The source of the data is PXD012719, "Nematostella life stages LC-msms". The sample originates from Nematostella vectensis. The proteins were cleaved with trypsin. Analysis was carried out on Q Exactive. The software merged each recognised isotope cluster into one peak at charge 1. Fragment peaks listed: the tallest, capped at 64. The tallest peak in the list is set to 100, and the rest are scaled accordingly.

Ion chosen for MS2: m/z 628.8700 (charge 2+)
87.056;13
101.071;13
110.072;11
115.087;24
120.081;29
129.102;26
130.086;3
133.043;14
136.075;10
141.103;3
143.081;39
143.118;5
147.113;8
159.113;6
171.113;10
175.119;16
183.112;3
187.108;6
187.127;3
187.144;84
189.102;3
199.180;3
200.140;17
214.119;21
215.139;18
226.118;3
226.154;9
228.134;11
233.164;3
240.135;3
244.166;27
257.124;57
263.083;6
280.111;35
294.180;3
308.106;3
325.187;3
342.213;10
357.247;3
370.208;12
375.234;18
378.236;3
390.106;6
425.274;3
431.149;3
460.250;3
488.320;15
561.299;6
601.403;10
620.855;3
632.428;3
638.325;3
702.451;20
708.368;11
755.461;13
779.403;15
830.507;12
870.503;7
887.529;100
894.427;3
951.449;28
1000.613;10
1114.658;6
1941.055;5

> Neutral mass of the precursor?
With 1.00728 as the proton mass, (m/z − 1.00728) × 2 = 1255.725 Da.

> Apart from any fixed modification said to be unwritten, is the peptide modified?
Yes, report carbamylation on the N-terminus.

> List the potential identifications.
(carb)-VNIGQTIISIR, probability 90%

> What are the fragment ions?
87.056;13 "imm(N)"
101.071;13 "imm(Q)"
110.072;11 "n/a"
115.087;24 "a1"
120.081;29 "n/a"
129.102;26 "n/a"
130.086;3 "n/a"
133.043;14 "n/a"
136.075;10 "n/a"
141.103;3 "n/a"
143.081;39 "b1"
143.118;5 "int IG-CO"
147.113;8 "n/a"
159.113;6 "n/a"
171.113;10 "int IG"
175.119;16 "y1"
183.112;3 "n/a"
187.108;6 "n/a"
187.127;3 "n/a"
187.144;84 "int TI-CO"
189.102;3 "n/a"
199.180;3 "n/a"
200.140;17 "int NI-CO"
214.119;21 "n/a"
215.139;18 "int TI"
226.118;3 "n/a"
226.154;9 "n/a"
228.134;11 "int NI"
233.164;3 "n/a"
240.135;3 "n/a"
244.166;27 "n/a"
257.124;57 "b2"
263.083;6 "n/a"
280.111;35 "n/a"
294.180;3 "n/a"
308.106;3 "n/a"
325.187;3 "n/a"
342.213;10 "a3"
357.247;3 "n/a"
370.208;12 "b3"
375.234;18 "y3"
378.236;3 "n/a"
390.106;6 "n/a"
425.274;3 "n/a"
431.149;3 "n/a"
460.250;3 "n/a"
488.320;15 "y4"
561.299;6 "n/a"
601.403;10 "y5"
620.855;3 "n/a"
632.428;3 "n/a"
638.325;3 "b6-H2O"
702.451;20 "y6"
708.368;11 "n/a"
755.461;13 "n/a"
779.403;15 "n/a"
830.507;12 "y7"
870.503;7 "y8-NH3"
887.529;100 "y8"
894.427;3 "n/a"
951.449;28 "n/a"
1000.613;10 "y9"
1114.658;6 "y10"
1941.055;5 "n/a"

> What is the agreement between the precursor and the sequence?
Calculated m/z: 628.8697; error: +0.5 ppm.

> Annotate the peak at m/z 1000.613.
You are looking at y9 at m/z 1000.613, which corresponds to the last 9 residues (IGQTIISIR), charge 1+.

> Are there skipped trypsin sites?
It has none.

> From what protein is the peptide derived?
60S ribosomal protein L10 (NEMVEDRAFT_v1g178746, A7RJH6), residues 129 to 139.